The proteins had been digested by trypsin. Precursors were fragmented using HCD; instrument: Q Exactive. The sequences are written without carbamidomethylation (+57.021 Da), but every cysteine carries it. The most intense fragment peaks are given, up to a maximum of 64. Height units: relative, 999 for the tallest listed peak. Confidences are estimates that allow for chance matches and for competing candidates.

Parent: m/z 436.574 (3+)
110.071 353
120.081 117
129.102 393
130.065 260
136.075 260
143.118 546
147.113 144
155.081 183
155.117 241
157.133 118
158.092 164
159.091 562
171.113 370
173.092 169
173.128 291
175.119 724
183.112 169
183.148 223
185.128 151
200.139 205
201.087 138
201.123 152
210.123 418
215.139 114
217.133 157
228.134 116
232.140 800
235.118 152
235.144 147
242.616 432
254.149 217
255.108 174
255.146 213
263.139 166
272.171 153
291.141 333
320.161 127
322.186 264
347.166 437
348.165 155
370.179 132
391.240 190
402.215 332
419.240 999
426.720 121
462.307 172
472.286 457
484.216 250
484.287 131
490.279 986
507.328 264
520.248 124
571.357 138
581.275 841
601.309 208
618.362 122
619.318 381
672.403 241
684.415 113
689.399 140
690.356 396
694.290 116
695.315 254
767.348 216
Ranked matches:
* KVYVQAEAPFR - 99%
Intensity explained: 33%
Bonds covered: 6 of 10
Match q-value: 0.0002
Measured neutral mass: 1306.700 Da
Order not fixed by the main ion series: K1-Q5
Explained peaks: 175.119 [y1]; 322.186 [y2]; 419.240 [y3]; 210.123 [y3^2]; 490.279 [y4]; 619.318 [y5]; 690.356 [y6]; 618.362 [b5]; 689.399 [b6]; 158.092 [y1-NH3]; 402.215 [y3-NH3]; 601.309 [y5-H2O]; 472.286 [b4-H2O]; 120.081 [imm F]; 136.075 [imm Y]